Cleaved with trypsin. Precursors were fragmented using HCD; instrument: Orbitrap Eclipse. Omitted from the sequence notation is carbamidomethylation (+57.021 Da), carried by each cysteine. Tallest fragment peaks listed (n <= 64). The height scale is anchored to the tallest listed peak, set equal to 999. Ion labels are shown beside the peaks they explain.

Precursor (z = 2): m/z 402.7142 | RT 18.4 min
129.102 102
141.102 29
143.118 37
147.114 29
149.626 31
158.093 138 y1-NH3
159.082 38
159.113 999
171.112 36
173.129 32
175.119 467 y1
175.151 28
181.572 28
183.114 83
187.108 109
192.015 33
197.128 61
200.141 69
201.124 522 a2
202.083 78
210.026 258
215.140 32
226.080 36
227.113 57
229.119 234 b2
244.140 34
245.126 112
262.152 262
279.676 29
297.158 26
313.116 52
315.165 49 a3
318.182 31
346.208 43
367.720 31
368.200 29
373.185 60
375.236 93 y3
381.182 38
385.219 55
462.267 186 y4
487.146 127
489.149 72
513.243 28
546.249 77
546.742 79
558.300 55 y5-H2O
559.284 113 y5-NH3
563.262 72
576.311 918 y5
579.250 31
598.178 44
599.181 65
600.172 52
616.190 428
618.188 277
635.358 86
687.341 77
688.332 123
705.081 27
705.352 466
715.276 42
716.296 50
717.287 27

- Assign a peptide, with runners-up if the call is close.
  LDNSTVR, 90%